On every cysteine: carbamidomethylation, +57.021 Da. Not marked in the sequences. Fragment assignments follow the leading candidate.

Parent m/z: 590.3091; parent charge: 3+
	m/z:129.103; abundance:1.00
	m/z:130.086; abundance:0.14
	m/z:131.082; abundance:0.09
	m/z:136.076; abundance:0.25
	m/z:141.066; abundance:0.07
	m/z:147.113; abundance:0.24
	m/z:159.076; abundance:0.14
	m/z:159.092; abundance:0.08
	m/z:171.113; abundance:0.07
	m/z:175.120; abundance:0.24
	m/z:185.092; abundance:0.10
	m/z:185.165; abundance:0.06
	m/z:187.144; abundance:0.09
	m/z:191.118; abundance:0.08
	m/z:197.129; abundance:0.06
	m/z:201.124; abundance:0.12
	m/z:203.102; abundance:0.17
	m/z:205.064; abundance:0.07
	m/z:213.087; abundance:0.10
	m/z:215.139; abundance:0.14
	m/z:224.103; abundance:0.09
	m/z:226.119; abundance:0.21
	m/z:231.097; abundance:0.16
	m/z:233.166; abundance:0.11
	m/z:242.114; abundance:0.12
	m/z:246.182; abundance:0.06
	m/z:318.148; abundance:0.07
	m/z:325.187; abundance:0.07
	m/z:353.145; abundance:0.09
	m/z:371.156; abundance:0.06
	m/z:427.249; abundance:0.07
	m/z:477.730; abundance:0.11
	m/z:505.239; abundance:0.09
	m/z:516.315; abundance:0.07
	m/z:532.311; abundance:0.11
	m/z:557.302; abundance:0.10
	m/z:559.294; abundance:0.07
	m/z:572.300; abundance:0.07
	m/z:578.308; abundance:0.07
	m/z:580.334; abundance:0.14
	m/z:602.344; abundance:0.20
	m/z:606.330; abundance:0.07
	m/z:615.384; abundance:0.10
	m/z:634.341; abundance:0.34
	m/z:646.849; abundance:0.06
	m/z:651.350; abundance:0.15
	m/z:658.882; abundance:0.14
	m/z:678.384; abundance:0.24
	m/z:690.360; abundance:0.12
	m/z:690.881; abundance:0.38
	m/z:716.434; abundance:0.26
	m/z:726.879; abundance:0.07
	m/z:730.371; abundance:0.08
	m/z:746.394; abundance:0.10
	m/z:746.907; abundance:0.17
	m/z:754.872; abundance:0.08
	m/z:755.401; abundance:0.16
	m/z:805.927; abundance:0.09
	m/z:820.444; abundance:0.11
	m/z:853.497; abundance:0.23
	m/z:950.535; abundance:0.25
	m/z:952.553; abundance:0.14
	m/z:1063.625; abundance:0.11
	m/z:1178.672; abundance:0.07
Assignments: 147.11 [y1]; 246.18 [y2]; 678.38 [y6]; 950.54 [y9]; 1063.63 [y10]; 532.31 [y10(2+)]; 634.34 [y12(2+)]; 690.88 [y13(2+)]; 755.40 [y14(2+)]; 805.93 [y15(2+)]; 159.08 [b2]; 129.10 [y1-H2O]; 130.09 [y1-NH3]; 602.34 [y12-CH4SO(2+)]; 658.88 [y13-CH4SO(2+)]; 746.39 [y14-H2O(2+)]; 141.07 [b2-H2O]; 242.11 [b3-H2O]; 371.16 [b4-H2O]; 131.08 [a2]; 318.15 [internal IGM[+15.9949]]
Shortlist:
  GTTEIGM[+15.9949]IGSKPFSTVK: 0.99
Mods: oxidation on M7
Chemical formula: C77H129N19O26S
Share of listed intensity explained: 46%
Bonds covered: 9 of 16
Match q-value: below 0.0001
Species: Homo sapiens
Precursor neutral mass: 1767.905 Da
Further peaks fit a co-eluting peptide: KFLSDPQVHTVLVER, 3+, precursor 590.00. Ions: 175.12 [y1]; 516.32 [y4]; 615.38 [y5]; 716.43 [y6]; 952.55 [y8]

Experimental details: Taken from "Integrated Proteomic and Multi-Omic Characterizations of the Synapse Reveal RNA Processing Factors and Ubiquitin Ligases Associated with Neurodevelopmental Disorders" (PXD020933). Organisms in this study: Homo sapiens and Mus musculus. Proteolytic enzyme: trypsin. Peptides were fragmented with HCD and the spectra were recorded on Q Exactive.